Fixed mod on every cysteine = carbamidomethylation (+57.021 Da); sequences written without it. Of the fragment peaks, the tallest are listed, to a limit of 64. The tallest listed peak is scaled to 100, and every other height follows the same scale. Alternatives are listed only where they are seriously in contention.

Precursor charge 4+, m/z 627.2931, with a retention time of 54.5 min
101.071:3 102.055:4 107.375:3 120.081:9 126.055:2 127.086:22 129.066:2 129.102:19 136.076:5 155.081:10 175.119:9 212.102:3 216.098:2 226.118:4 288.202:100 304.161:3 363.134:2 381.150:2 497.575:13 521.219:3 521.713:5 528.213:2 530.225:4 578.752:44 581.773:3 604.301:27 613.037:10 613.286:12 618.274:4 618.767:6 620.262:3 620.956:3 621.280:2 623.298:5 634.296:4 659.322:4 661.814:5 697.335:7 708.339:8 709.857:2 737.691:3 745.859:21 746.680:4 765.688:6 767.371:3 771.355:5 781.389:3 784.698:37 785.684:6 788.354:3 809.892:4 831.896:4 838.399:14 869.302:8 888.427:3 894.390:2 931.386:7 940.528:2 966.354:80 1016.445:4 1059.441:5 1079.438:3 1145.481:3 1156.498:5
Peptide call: GPGGDFGDKGGAPADYRPSFGGGPGGR, high
PTMs: none
Precursor mass error: +0.5 ppm
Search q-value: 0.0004
Peak assignments: 120.08 is imm F, 127.09 is a2, 136.08 is imm Y, 155.08 is b2, 175.12 is y1, 212.10 is b3, 226.12 is internal GAP, 497.58 is y15^3, 604.30 is y12^2, 613.04 is y26^4, 613.29 is y26^4 iso1, 659.32 is y21^3, 661.81 is y13^2, 697.34 is y14^2, 708.34 is y22^3, 745.86 is y15^2, 746.68 is y23^3, 765.69 is y24^3, 784.70 is y25^3, 809.89 is y17^2, 838.40 is y18^2, 888.43 is y10, 1016.45 is b12

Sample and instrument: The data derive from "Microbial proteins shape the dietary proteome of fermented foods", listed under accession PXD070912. Sample details: material: tempeh; extract: SDS lysate, S-Trap tryptic peptides. Proteolysis was carried out with trypsin. MS/MS on Orbitrap Exploris 480, fragmentation by HCD.